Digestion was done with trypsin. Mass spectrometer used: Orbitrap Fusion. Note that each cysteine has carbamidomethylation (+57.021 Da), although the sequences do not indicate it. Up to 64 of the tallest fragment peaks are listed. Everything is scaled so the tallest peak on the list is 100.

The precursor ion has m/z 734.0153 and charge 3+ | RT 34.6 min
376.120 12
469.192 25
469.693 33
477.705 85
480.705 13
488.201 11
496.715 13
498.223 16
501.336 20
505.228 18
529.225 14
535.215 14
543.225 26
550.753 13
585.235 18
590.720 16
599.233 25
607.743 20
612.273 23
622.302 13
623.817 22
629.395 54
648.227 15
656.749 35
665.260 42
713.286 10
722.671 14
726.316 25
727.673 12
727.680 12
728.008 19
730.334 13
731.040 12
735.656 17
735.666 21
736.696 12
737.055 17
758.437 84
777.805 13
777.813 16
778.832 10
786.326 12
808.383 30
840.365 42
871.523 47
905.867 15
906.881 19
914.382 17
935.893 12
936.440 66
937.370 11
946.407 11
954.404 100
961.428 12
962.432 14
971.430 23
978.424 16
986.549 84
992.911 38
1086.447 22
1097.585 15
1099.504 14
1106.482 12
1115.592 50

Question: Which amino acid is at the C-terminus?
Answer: Lysine, i.e. K.

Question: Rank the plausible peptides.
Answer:
1. YRYENNNMEDLEQQLIK	99%

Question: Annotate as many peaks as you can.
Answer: 469.192 = b7-NH3++, 477.705 = b7++, 501.336 = y4, 543.225 = b8++, 599.233 = b9-NH3++, 607.743 = b9++, 612.273 = b4, 623.817 = y10++, 629.395 = y5, 656.749 = b10-NH3++, 665.260 = b10++, 713.286 = b11-NH3++, 726.316 = b5, 728.008 = p-H2O+++, 758.437 = y6, 777.813 = b12-NH3++, 786.326 = b12++, 840.365 = b6, 871.523 = y7, 905.867 = b14-NH3++, 914.382 = b14++, 937.370 = b7-NH3, 954.404 = b7, 986.549 = y8, 1097.585 = y9-H2O, 1115.592 = y9